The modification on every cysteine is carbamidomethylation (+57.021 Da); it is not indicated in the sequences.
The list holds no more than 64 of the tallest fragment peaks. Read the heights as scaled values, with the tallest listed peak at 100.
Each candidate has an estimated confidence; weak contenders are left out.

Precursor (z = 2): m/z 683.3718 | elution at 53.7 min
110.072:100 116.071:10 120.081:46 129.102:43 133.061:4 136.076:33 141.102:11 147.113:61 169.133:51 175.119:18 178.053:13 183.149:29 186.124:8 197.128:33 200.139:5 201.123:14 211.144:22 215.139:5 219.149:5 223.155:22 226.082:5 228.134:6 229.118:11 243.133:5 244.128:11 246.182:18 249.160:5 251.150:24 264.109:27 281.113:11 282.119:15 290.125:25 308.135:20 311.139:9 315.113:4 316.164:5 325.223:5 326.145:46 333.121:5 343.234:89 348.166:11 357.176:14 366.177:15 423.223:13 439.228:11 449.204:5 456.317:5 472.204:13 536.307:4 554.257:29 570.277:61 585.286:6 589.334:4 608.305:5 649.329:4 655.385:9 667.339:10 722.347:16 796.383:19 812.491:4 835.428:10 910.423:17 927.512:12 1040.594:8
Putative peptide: STHLDLENIPVK, 99%
Mods: none
Elemental formula: C60H100N16O20
Matched intensity: 46%
Precursor neutral mass: 1364.729 Da
Order not fixed by the main ion series: S1-T2
Fragment matches: 147.11 y_1; 246.18 y_2; 343.23 y_3; 456.32 y_4; 812.49 y_7; 927.51 y_8; 1040.59 y_9; 589.33 y_10(2+); 326.15 b_3; 439.23 b_4; 554.26 b_5; 667.34 b_6; 796.38 b_7; 910.42 b_8; 129.10 y_1-H2O; 325.22 y_3-H2O; 308.14 b_3-H2O; 649.33 b_6-H2O; 357.18 internal LEN; 366.18 internal HLD; 472.20 internal DLEN; 110.07 imm H

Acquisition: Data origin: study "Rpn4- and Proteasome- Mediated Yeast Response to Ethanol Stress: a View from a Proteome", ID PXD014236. The sample was prepared from Saccharomyces cerevisiae. Sample details: medium: YPD. The peptides come from proteins digested with trypsin. MS instrument: Q Exactive HF.